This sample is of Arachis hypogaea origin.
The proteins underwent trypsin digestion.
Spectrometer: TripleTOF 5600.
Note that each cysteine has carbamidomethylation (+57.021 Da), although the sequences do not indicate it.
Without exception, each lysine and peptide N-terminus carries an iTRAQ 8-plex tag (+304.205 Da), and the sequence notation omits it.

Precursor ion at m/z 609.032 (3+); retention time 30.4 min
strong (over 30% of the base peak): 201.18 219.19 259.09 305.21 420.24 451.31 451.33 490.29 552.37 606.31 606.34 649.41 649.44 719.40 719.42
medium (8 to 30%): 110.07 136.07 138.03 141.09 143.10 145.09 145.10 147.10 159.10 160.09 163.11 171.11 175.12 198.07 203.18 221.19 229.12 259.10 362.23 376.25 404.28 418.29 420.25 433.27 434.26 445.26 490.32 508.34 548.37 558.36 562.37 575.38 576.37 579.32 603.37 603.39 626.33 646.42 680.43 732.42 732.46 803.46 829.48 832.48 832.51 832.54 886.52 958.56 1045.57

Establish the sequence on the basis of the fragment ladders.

The 3+ precursor at m/z 609.032 corresponds to a neutral mass of 1824.074 Da.

Here is the y series, read from the C-terminus and starting from water plus a proton (19.018):
y1 451.31: +432.29 = K(+304.21)
y2 552.37: +101.06 = T
y3 649.41: +97.04 = P
Last y -> MH+ (whole peptide): 1175.67 = a gap that this step does not resolve

The b series is read from the N-terminus and starts from a proton (1.007):
b1 420.24: +419.23 = D with the terminal +304.21
b2 606.31: +186.07 = W
b3 719.40: +113.09 = L/I
b4 832.48: +113.08 = L/I

The complement of y 649.41 lies 344.20 from b 832.48: a gap that this step does not resolve

Partial sequence: DWLL[344.20]PTK. L is written for L/I.

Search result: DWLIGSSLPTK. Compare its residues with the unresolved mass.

The gap of 344.20 is GSSL, calculated 344.170.
Its calculated mass is 1824.061 Da, and the precursor gives 1824.074.

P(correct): 0.99
Fragment matches: [(451.31, "y1"), (552.37, "y2"), (649.41, "y3"), (420.24, "b1"), (606.31, "b2"), (719.40, "b3"), (832.48, "b4"), (832.51, "y5-NH3"), (1045.57, "b7-H2O"), (305.21, "intact tag")]